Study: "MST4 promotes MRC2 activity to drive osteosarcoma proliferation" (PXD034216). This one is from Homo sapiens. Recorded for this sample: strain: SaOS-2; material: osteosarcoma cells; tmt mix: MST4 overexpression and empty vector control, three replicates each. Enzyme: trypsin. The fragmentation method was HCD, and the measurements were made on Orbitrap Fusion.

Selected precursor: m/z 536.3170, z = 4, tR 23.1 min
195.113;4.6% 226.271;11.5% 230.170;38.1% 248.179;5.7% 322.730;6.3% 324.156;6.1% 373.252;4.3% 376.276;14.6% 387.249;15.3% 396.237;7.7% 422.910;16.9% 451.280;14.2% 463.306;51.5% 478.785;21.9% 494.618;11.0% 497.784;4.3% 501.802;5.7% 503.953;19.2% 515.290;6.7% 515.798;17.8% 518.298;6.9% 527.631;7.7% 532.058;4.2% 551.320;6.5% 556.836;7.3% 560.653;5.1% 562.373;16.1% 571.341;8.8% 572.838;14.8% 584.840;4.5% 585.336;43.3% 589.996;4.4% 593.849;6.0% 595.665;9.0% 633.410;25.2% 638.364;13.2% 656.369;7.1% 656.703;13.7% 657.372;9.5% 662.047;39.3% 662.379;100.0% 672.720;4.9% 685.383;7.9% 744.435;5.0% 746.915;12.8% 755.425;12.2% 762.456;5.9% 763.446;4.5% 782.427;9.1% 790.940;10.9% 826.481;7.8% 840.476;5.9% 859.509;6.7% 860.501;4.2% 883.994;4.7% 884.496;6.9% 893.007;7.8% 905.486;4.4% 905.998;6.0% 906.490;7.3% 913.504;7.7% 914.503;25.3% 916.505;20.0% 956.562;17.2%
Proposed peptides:
1) (+229.16)-GK(+229.16)EQERPPEAVSK(+229.16), probability 99%
Mods: a TMT 6/10/11-plex tag on the N-terminus, a TMT 6/10/11-plex tag on K2 and a TMT 6/10/11-plex tag on K13 | Theoretical neutral mass: 2141.2413 Da | Bond coverage: 11 of 12 | Protein: Nuclear speckle splicing regulatory protein 1 (NSRP1, Q9H0G5) | Organism: Homo sapiens
Peak identities:
internal-PP	195.113
whole tag	230.170
b2++	322.730
internal-PPE	324.156
y1	376.276
b3++	387.249
b6+++	396.237
b4++	451.280
y2	463.306
y7++	478.785
b9+++	503.953
b5++	515.798
b10+++	527.631
prec-NH3++++	532.058
y8++	556.836
b11+++	560.653
y3	562.373
b6-H2O++	584.840
b6-NH3++	585.336
b6++	593.849
y4	633.410
y10++	685.383
b9-NH3++	746.915
b9++	755.425
y5	762.456
b10-NH3++	782.427
b10++	790.940
b11++	840.476
y6	859.509
b12++	883.994
b12++ isotope	884.496
y7	956.562